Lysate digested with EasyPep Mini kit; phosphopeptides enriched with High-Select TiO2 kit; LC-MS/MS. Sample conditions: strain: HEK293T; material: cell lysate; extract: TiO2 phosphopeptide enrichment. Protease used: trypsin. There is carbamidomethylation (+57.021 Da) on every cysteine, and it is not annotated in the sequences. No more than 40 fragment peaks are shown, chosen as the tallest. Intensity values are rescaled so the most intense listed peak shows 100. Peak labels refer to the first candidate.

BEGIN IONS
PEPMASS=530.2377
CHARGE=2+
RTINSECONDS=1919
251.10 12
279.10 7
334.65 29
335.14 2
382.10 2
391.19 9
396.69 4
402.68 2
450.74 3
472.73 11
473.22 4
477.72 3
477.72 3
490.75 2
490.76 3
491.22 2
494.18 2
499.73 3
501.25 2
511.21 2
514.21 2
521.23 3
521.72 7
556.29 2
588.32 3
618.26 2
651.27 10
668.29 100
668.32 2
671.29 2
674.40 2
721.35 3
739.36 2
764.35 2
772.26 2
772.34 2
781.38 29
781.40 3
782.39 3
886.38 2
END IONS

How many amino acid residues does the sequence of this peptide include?
The peptide is 7 residues long.

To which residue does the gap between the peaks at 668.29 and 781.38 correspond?
The spacing of 113.09 matches leucine or isoleucine (L/I), whose residue mass is 113.08.

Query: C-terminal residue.
Arginine (R)

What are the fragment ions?
668.29 (y4), 334.65 (y4++), 781.38 (y5), 251.10 (a2), 472.73 (y6++), 651.27 (y4-NH3), 391.19 (y5++), 279.10 (b2), 521.72 (precursor-NH3++), 521.23 (precursor-H2O++), 764.35 (y5-NH3), 494.18 (int LHY(+79.97)), 772.26 (b5), 514.21 (y3-NH3)

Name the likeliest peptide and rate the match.
DYLHY(+79.97)IR [secure, 99%]

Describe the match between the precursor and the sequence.
Taking 530.2366 as the calculated m/z, the error equals +2.1 ppm.

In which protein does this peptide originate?
Small ribosomal subunit protein uS17 (RPS11, P62280), residues 91 to 97.

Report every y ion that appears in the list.
y4, y5 and y6.

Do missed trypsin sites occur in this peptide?
None were missed.